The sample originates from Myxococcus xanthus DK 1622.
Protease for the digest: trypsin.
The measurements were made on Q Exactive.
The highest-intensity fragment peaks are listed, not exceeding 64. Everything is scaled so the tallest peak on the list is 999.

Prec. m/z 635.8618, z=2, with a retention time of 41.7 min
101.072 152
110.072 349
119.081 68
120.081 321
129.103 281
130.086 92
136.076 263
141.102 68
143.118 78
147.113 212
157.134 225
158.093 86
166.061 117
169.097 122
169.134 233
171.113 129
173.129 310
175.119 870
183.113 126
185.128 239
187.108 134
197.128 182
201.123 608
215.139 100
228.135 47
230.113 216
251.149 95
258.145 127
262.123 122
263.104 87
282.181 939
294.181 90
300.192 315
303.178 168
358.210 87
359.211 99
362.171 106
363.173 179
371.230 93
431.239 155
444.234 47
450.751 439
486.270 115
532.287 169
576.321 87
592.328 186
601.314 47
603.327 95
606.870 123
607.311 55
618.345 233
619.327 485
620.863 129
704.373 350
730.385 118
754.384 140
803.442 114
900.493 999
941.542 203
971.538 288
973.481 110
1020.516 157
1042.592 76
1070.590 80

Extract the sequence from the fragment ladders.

In neutral form, the 2+ precursor at m/z 635.8618 has a mass of 1269.709 Da.

y ladder (C-terminus first), start = water + proton (19.018):
y1 147.113: +128.095 = K
y2 294.181: +147.068 = F
y3 431.239: +137.058 = H
y4 532.287: +101.048 = T
y5 603.327: +71.040 = A
y6 704.373: +101.046 = T
y7 803.442: +99.069 = V
y8 900.493: +97.051 = P
y9 971.538: +71.045 = A
y10 1070.590: +99.052 = V
Interval from the last y ion to the full peptide (MH+): 200.13 = possibly L/I + S, or T + V (order not shown)

Reading the b ions from the N-terminus, with a proton (1.007) as the start:
b2 201.123: +200.116 = possibly L/I + S, or T + V (order not shown)
b3 300.192: +99.069 = V
b4 371.230: +71.038 = A

Reading, N- to C-terminus: [200.116 Da]VAPVTATHFK (unresolved stretches are given as masses).

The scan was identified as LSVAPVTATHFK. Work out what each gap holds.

200.116 Da is LS, whose residues add up to 200.116.
Peptide mass: 1269.708 Da (calculated).

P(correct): 99%
Peak annotations:
110.072  imm(H)
120.081  imm(F)
129.103  y1-18
130.086  y1-17
141.102  int(AP-28)
143.118  int(VA-28)
147.113  y1
169.097  int(AP)
169.134  int(PV-28)
171.113  int(VA)
173.129  a2
183.113  b2-18
187.108  int(SV)
197.128  int(PV)
201.123  b2
258.145  int(SVA)
282.181  b3-18
294.181  y2
300.192  b3
371.230  b4
431.239  y3
450.751  y8(2+)
486.270  y9(2+)
532.287  y4
603.327  y5
704.373  y6
803.442  y7
900.493  y8
971.538  y9
1070.590  y10